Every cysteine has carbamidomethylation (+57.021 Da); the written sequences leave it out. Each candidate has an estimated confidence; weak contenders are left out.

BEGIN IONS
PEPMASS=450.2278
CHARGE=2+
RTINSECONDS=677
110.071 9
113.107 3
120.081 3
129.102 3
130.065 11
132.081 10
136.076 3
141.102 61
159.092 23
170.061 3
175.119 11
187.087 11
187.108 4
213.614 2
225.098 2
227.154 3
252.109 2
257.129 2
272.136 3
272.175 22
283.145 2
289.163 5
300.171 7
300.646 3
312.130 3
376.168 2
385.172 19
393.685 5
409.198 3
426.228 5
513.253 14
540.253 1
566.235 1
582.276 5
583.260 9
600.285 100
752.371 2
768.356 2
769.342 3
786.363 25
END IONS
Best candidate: LWSSHNR [99%]
PTMs: none | Elemental formula: C39H58N14O11 | Intensity explained: 68% | Backbone bonds with an ion: 5 of 6 | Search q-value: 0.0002 | From protein: Sulfhydryl oxidase 1 (QSOX1, O00391) | Location: 477-483 | Organism: Homo sapiens | Measured neutral mass: 898.441 Da | Cleavage: one end was not made by the enzyme
Peak labels: 600.285 -> y5, 786.363 -> y6, 159.092 -> W immonium, 272.175 -> a2, 385.172 -> y6-NH3²⁺, 513.253 -> y4, 175.119 -> y1, 583.260 -> y5-NH3, 110.071 -> H immonium, 300.171 -> b2, 582.276 -> y5-H2O, 393.685 -> y6²⁺, 289.163 -> y2, 409.198 -> y3-NH3, 300.646 -> y5²⁺, 312.130 -> int(SSH), 769.342 -> y6-NH3, 272.136 -> y2-NH3, 768.356 -> y6-H2O, 252.109 -> int(HN), 225.098 -> int(SH), 257.129 -> y4²⁺

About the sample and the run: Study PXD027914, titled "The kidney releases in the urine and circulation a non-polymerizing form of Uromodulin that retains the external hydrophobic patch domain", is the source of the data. The sample material stems from Homo sapiens. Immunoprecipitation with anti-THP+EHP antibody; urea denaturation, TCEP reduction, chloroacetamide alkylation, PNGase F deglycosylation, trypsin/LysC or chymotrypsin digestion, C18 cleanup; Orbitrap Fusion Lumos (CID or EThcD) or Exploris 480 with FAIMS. Sample details: material: urine; method: Orbitrap Exploris 480, FAIMS 3 compensation voltages, 180 min gradient. Proteins were subjected to digestion with trypsin. Spectra were acquired by HCD fragmentation.